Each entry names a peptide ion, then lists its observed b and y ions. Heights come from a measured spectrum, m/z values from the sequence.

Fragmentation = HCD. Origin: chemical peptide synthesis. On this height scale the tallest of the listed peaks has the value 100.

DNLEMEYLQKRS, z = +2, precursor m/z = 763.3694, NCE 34
    106.050;2 "y1"
    230.077;100 "b2"
    262.151;11 "y2"
    343.161;27 "b3"
    390.246;11 "y3"
    397.730;2 "y6++"
    462.251;2 "y7++"
    472.204;13 "b4"
    518.305;19 "y4"
    527.771;7 "y8++"
    592.292;4 "y9++"
    603.244;1 "b5"
    631.389;22 "y5"
    648.834;6 "y10++"
    705.856;1 "y11++"
    710.848;1 "b11++"
    732.287;2 "b6"
    794.452;39 "y6"
    923.495;37 "y7"
    1054.535;54 "y8"
    1183.578;36 "y9"
    1296.662;6 "y10"

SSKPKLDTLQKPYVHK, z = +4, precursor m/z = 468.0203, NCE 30
    147.113;93 "y1"
    175.071;28 "b2"
    284.172;31 "y2"
    303.166;16 "b3"
    321.203;11 "b6++"
    322.182;53 "y5++"
    378.716;30 "b7++"
    485.782;16 "b9++"
    506.801;10 "y8++"
    522.972;39 "y13+++"
    546.303;26 "y4"
    557.324;36 "y9++"
    565.670;26 "y14+++"
    574.989;14 "b15+++"
    594.681;18 "y15+++"
    614.838;45 "y10++"
    643.356;100 "y5"
    771.451;15 "y6"
    970.557;11 "b9"

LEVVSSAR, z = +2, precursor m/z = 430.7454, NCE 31
    175.119;17 "y1"
    243.134;59 "b2"
    333.188;6 "y3"
    342.202;7 "b3"
    420.220;39 "y4"
    519.289;49 "y5"
    618.357;100 "y6"
    747.400;25 "y7"

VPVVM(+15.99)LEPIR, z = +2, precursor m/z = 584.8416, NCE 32
    175.119;8 "y1"
    197.128;47 "b2"
    288.203;1 "y2"
    296.197;25 "b3"
    385.256;21 "y3"
    387.713;2 "y6++"
    395.265;6 "b4"
    437.247;9 "y7++"
    486.781;1 "y8++"
    514.298;13 "y4"
    535.307;100 "y9++"
    542.301;3 "b5"
    627.382;23 "y5"
    655.385;1 "b6"
    774.418;27 "y6"
    784.427;3 "b7"
    873.486;38 "y7"
    972.555;20 "y8"
    994.564;1 "b9"
    1069.607;7 "y9"

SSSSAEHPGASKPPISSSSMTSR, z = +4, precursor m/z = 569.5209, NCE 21
    175.071;19 "b2"
    262.103;1 "b3"
    343.641;1 "b7++"
    349.135;1 "b4"
    363.199;1 "y3"
    420.173;1 "b5"
    530.603;6 "y16+++"
    575.282;2 "y11++"
    576.290;1 "y17+++"
    581.271;1 "y5"
    619.304;4 "y18+++"
    642.983;9 "y19+++"
    668.303;1 "y6"
    671.993;23 "y20+++"
    686.274;1 "b7"
    701.004;100 "y21+++"
    730.015;10 "y22+++"
    746.875;1 "y15++"
    795.401;5 "y16++"
    842.367;1 "y8"

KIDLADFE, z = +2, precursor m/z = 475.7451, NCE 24
    148.060;100 "y1"
    242.186;4 "b2"
    271.171;1 "b5++"
    295.129;44 "y2"
    328.684;3 "b6++"
    357.213;7 "b3"
    402.219;1 "b7++"
    410.156;6 "y3"
    470.297;11 "b4"
    481.193;4 "y4"
    541.334;17 "b5"
    594.277;1 "y5"
    656.361;65 "b6"
    709.304;1 "y6"
    803.430;39 "b7"

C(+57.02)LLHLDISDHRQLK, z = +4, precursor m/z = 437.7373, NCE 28
    147.113;8 "y1"
    260.197;2 "y2"
    262.636;3 "b4++"
    274.122;6 "b2"
    341.211;100 "y5++"
    376.692;8 "b6++"
    387.206;3 "b3"
    398.725;2 "y6++"
    408.895;1 "y10+++"
    433.234;12 "b7++"
    442.241;13 "y7++"
    454.581;27 "y11+++"
    476.750;2 "b8++"
    492.276;28 "y12+++"
    496.917;3 "b12+++"
    498.783;15 "y8++"
    524.265;8 "b4"
    529.970;12 "y13+++"
    534.263;3 "b9++"
    544.357;2 "y4"
    556.296;18 "y9++"
    612.838;23 "y10++"
    637.349;1 "b5"
    681.368;8 "y11++"
    752.376;11 "b6"
    865.460;3 "b7"
    883.474;1 "y7"
    1111.585;1 "y9"

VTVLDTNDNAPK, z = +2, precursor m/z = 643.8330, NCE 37
    147.113;10 "y1"
    201.123;100 "b2"
    244.166;92 "y2"
    300.192;8 "b3"
    315.203;24 "y3"
    380.185;1 "y7++"
    413.276;2 "b4"
    429.246;41 "y4"
    544.273;13 "y5"
    658.315;19 "y6"
    759.363;53 "y7"
    874.390;85 "y8"
    987.474;76 "y9"
    1086.543;24 "y10"
    1187.590;6 "y11"

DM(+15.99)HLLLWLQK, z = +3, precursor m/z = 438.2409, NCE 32
    147.113;21 "y1"
    257.110;2 "b4++"
    263.070;2 "b2"
    275.171;38 "y2"
    287.671;2 "y4++"
    388.255;57 "y3"
    400.129;56 "b3"
    513.213;100 "b4"
    574.335;64 "y4"
    626.297;59 "b5"
    687.419;19 "y5"
    739.381;13 "b6"

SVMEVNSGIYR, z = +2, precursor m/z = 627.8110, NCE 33
    175.119;100 "y1"
    187.108;68 "b2"
    318.148;16 "b3"
    338.182;17 "y2"
    508.288;26 "y4"
    595.320;34 "y5"

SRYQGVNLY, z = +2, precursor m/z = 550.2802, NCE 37
    182.081;34 "y1"
    244.140;7 "b2"
    295.165;12 "y2"
    296.646;2 "b5++"
    346.180;5 "b6++"
    407.204;5 "b3"
    459.743;5 "b8++"
    508.277;2 "y4"
    535.262;14 "b4"
    565.298;1 "y5"
    592.284;44 "b5"
    691.352;31 "b6"
    805.395;100 "b7"
    918.479;6 "b8"

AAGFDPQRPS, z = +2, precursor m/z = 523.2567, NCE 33
    106.050;1 "y1"
    143.081;28 "b2"
    200.103;21 "b3"
    203.103;16 "y2"
    292.661;25 "y5++"
    347.171;3 "b4"
    350.175;5 "y6++"
    359.204;6 "y3"
    422.209;1 "b8++"
    423.709;1 "y7++"
    452.220;1 "y8++"
    462.198;5 "b5"
    470.735;1 "b9++"
    487.262;4 "y4"
    487.738;1 "y9++"
    559.251;1 "b6"
    584.315;100 "y5"
    687.310;1 "b7"
    699.342;23 "y6"
    843.411;3 "b8"
    846.410;4 "y7"
    903.432;18 "y8"
    974.469;1 "y9"